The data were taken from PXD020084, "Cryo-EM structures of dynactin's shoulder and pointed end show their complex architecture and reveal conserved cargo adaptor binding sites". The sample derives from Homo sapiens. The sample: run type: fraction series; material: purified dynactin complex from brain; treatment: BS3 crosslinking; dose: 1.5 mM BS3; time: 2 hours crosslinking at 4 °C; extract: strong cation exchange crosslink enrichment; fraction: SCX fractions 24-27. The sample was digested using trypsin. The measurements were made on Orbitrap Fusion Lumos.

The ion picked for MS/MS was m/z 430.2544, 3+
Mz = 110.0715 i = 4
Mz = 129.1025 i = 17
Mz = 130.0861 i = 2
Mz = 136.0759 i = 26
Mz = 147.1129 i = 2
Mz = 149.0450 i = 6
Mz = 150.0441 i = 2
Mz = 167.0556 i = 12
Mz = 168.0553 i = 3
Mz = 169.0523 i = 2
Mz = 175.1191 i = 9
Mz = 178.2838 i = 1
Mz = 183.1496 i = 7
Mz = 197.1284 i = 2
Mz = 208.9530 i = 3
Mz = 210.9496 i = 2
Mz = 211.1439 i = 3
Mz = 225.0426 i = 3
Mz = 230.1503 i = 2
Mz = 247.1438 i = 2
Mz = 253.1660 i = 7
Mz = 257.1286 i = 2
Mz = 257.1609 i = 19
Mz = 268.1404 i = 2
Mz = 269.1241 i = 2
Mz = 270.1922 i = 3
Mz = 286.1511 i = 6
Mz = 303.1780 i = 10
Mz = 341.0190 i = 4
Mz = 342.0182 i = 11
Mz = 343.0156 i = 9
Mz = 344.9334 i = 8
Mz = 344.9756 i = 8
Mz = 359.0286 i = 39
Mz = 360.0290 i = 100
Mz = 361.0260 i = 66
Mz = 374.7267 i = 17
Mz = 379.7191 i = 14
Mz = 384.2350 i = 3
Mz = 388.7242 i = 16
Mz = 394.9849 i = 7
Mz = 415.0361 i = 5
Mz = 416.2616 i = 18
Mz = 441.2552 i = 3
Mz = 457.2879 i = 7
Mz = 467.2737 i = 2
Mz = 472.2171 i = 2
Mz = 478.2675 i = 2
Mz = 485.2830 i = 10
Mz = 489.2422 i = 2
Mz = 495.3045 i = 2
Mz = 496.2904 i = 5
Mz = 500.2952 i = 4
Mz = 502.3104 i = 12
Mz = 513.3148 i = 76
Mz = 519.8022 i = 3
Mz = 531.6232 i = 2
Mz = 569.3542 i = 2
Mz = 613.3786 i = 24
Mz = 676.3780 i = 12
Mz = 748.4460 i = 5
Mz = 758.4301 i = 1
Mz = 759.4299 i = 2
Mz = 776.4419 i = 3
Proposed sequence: IRNTKYPIQR
Estimated confidence: 0.99
Modifications: none; Chemical formula: C57H97N19O15; Theoretical neutral mass: 1287.7412 Da; Explained intensity: 44%; Bond coverage: 8 of 9; Protein: Cytoplasmic dynein 1 heavy chain 1 (DYNC1H1, Q14204); Organism: Homo sapiens; Observed mass: 1287.741 Da; Order taken from the database: I1-R2
Annotation: 136.0759 imm. Y, 175.1191 y1, 183.1496 int. PI-CO, 211.1439 int. PI, 230.1503 int. TK, 253.1660 b2-NH3, 257.1609 y4++, 270.1922 b2, 286.1511 y2-NH3, 303.1780 y2, 379.7191 b6-H2O++, 384.2350 b3, 388.7242 b6++, 416.2616 y3, 457.2879 a4, 467.2737 b4-H2O, 485.2830 b4, 495.3045 y4-H2O, 496.2904 y4-NH3, 500.2952 int. RNTK, 513.3148 y4, 613.3786 b5, 676.3780 y5, 748.4460 a6, 758.4301 b6-H2O, 776.4419 b6